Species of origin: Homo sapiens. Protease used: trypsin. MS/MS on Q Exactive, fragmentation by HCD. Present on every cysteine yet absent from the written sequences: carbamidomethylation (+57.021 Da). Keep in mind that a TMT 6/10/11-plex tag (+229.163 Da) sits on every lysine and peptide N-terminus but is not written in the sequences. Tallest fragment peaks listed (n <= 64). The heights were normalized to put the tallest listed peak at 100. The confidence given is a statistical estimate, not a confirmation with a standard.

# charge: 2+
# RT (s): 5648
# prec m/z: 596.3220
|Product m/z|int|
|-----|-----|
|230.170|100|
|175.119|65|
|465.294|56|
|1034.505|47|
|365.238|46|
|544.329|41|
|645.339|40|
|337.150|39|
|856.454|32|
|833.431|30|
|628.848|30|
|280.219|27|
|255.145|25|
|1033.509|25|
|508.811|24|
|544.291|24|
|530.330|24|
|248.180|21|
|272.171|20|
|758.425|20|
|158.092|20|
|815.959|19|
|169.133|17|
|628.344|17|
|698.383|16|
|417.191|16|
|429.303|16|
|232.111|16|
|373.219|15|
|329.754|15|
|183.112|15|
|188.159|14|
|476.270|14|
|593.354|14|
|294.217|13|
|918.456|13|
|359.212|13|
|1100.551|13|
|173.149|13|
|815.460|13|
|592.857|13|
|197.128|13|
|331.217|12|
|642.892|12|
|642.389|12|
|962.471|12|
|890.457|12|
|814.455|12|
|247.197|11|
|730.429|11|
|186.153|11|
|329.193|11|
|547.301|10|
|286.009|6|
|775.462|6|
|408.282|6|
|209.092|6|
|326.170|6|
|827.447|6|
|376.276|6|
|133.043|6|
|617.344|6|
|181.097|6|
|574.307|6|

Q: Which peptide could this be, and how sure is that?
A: EGQTICVR, firm

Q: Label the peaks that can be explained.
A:
230.170 → intact tag
175.119 → y1
645.339 → b4
833.431 → y7
544.291 → b3
758.425 → b5
158.092 → y1-NH3
417.191 → y3-NH3
918.456 → b6
359.212 → b1
331.217 → a1
890.457 → a6
730.429 → a5
547.301 → y4
133.043 → imm C(cam)
617.344 → a4

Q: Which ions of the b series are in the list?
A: b1, b3, b4, b5 and b6.